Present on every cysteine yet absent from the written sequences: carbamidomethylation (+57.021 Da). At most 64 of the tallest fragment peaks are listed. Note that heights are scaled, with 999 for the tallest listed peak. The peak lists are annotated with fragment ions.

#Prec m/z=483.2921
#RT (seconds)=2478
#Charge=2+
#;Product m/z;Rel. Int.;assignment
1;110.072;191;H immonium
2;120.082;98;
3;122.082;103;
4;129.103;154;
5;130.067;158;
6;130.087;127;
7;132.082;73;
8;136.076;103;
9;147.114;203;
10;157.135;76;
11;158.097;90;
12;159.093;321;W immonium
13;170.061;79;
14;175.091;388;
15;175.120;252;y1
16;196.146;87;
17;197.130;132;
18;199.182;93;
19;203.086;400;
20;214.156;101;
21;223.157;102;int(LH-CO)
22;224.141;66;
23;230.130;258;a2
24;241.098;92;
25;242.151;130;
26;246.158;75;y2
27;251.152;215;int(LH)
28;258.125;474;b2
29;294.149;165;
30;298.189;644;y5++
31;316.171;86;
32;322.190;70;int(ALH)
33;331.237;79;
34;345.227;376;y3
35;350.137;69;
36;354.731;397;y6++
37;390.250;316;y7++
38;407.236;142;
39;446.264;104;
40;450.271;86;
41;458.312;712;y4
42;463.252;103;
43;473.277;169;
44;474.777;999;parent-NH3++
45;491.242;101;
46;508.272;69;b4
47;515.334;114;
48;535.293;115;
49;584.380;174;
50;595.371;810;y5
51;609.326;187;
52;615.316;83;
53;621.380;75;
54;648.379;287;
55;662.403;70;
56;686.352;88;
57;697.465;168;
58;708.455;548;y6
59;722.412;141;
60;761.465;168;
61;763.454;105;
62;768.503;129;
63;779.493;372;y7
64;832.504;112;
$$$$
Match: WALHIVAR [almost certain, 99%]
PTMs: none | Calculated monoisotopic mass: 964.5607 Da | Share of listed intensity explained: 55% | Bond coverage: 7 of 7 | Protein match: Importin-8 (IPO8, O15397) | Location: 264-271 | Organism: Homo sapiens | Observed mass: 964.570 Da

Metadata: The sample comes from Homo sapiens. Proteins were proteolysed with trypsin. Fragmentation was done with HCD.